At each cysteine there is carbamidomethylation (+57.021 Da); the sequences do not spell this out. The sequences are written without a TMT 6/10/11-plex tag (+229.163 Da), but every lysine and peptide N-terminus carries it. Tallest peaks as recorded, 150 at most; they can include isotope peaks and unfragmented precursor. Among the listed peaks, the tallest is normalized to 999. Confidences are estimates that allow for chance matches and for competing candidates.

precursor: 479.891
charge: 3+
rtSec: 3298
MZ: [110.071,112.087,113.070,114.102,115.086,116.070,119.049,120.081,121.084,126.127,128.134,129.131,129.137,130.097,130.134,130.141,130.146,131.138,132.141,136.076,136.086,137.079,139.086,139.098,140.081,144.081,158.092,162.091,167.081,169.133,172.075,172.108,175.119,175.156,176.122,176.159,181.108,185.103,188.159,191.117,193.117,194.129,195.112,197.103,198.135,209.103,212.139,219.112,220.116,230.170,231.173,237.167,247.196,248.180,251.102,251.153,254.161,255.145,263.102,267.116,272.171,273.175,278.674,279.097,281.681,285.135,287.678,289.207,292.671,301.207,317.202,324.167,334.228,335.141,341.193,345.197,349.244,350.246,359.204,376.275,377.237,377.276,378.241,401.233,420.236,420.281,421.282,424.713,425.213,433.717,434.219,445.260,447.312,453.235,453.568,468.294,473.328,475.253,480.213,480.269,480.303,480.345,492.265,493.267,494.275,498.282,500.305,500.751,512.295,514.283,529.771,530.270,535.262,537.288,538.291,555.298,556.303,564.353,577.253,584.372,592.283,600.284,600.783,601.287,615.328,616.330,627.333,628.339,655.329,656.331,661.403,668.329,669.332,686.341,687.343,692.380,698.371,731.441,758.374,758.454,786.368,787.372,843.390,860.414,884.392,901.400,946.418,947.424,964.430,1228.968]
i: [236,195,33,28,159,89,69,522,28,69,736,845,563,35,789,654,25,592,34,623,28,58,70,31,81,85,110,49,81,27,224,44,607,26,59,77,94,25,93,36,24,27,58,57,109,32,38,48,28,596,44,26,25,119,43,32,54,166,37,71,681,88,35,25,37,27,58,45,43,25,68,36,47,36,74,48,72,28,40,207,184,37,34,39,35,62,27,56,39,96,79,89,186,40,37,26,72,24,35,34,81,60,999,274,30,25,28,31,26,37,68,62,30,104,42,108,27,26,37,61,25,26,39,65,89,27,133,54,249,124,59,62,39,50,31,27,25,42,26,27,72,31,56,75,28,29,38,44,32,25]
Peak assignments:
  492.27 b2
  129.13 tag reporter
  130.13 tag reporter
  128.13 tag reporter
  272.17 y2
  130.14 tag reporter
  136.08 Y immonium
  175.12 y1
  230.17 tag ion
  131.14 tag reporter
  129.14 tag reporter
  120.08 F immonium
  493.27 b2 isotope
  655.33 b3
  112.09 R-NH3 immonium
  377.24 b1
  255.15 y2-NH3
  627.33 a3
  656.33 b3 isotope
  158.09 y1-NH3
  273.18 y2 isotope
  341.19 y3-H3PO4
  349.24 a1
  786.37 b4
  126.13 tag reporter
  176.12 y1 isotope
  137.08 Y immonium isotope
  843.39 b5
  424.71 y7-H3PO4++
  628.34 a3 isotope
  254.16 y2-H2O
  231.17 tag ion isotope
  251.10 internal DY-CO
  425.21 y7-H3PO4++ isotope
  378.24 b1 isotope
  132.14 tag reporter isotope
  787.37 b4 isotope
  494.28 b2 2nd isotope
  350.25 a1 isotope
  121.08 F immonium isotope
  758.37 a4
  130.15 tag reporter
  279.10 internal DY
Best candidate: FDYMGRS[+79.9663]PR
Conf.: 0.99
Chemical formula: C57[13C]4H94N16[15N]O19PS; Calculated mass: 1436.6475 Da; Share of listed intensity explained: 65%; Cleavages seen: 7 of 8; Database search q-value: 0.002; From protein: SLIT-ROBO Rho GTPase-activating protein 3 (SRGAP3, O43295); Species: Homo sapiens; Stretches of unproven order: R6-S7

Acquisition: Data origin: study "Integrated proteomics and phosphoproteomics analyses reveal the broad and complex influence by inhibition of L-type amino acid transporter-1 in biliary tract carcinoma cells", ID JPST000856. The biological source of the sample is Homo sapiens. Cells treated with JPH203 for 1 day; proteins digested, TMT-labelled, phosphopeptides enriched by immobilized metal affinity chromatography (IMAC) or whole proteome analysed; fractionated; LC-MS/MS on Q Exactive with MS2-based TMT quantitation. Sample details: strain: KKU-213; material: biliary tract cancer cells; extract: IMAC phosphopeptide enrichment. Protease for the digest: trypsin. These spectra were measured on Q Exactive.